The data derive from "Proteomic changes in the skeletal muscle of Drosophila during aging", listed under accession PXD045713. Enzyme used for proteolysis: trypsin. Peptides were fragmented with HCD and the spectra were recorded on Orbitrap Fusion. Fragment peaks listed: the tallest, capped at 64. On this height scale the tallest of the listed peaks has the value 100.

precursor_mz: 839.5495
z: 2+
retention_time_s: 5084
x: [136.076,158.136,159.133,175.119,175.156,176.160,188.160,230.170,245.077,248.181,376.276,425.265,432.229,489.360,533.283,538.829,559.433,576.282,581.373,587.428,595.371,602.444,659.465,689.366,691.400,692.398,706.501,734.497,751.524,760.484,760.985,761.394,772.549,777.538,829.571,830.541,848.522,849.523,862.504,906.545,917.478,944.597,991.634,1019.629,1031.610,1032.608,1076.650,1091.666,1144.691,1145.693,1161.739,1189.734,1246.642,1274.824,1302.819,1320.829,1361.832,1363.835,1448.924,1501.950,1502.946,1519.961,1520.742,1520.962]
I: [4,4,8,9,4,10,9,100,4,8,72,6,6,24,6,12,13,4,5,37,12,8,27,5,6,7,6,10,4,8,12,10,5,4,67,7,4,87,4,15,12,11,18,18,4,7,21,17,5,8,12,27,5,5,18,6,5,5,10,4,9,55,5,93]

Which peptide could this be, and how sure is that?
(tmt)-K(tmt)FDGIGLIK(tmt) [99%]

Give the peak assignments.
376.276 (y1), 489.360 (y2), 602.444 (y3), 659.465 (y4), 772.549 (y5), 829.571 (y6), 944.597 (y7), 1091.666 (y8), 587.428 (b1), 734.497 (b2), 849.523 (b3), 906.545 (b4), 1019.629 (b5), 1076.650 (b6), 538.829 (b6^2+), 1189.734 (b7), 595.371 (b7^2+), 1302.819 (b8), 559.433 (a1), 706.501 (a2), 991.634 (a5), 1161.739 (a7), 1274.824 (a8), 830.541 (parent-H2O^2+), 230.170 (intact tag)